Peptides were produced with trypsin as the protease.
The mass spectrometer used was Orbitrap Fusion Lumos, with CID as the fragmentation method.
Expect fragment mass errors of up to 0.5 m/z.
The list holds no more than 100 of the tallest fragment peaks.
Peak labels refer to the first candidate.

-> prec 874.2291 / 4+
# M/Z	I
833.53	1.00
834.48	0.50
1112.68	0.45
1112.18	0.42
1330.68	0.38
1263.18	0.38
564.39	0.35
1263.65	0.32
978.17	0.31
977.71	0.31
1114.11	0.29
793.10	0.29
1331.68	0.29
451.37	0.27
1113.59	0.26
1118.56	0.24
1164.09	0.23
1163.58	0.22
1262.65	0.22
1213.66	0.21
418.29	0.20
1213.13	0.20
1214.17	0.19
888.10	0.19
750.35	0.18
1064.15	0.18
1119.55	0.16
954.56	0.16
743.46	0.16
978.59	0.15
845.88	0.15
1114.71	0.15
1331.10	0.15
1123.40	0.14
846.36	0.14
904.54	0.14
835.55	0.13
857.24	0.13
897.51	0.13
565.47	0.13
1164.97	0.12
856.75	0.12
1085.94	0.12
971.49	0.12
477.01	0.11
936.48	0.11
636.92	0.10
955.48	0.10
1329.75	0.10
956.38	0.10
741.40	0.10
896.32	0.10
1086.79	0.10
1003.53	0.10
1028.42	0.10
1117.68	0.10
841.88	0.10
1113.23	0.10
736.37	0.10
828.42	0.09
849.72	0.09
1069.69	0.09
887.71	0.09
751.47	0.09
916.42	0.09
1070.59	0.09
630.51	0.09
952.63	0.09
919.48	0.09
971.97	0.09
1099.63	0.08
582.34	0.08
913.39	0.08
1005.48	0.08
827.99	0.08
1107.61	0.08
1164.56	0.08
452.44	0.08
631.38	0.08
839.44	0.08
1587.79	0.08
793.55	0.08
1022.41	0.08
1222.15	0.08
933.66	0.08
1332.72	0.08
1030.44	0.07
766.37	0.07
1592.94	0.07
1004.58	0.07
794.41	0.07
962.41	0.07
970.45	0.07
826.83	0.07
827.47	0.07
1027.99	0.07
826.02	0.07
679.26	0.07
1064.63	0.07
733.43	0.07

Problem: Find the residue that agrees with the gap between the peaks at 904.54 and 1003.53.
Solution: The observed gap, 98.99, agrees with the residue mass of valine (V), 99.07.

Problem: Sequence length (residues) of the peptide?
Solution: Residue count: 23.

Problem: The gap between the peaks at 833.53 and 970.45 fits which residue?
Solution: The spacing comes out at 136.92. That corresponds to histidine (H), residue mass 137.06.

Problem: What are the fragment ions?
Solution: 451.37 = y1; 564.39 = y2; 679.26 = y3; 736.37 = y4; 833.53 = y5; 970.45 = y6; 1069.69 = y7; 793.10 = y16(3+); 1030.44 = y22(3+); 741.40 = b4; 904.54 = b5; 1003.53 = b6; 1118.56 = b7; 954.56 = b11(2+); 1028.42 = b12(2+); 1164.09 = b15(2+); 1213.13 = b16(2+); 1262.65 = b17(2+); 1331.10 = b18(2+); 977.71 = b21(3+); 952.63 = y6-H2O; 452.44 = y1 13C; 565.47 = y2 13C; 834.48 = y5 13C; 1004.58 = b6 13C; 1119.55 = b7 13C

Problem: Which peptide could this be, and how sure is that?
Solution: (tmtpro)-TYTAYVDLEK(tmtpro)DFAAEVVHPGDLK(tmtpro)
Assignment confidence: 0.99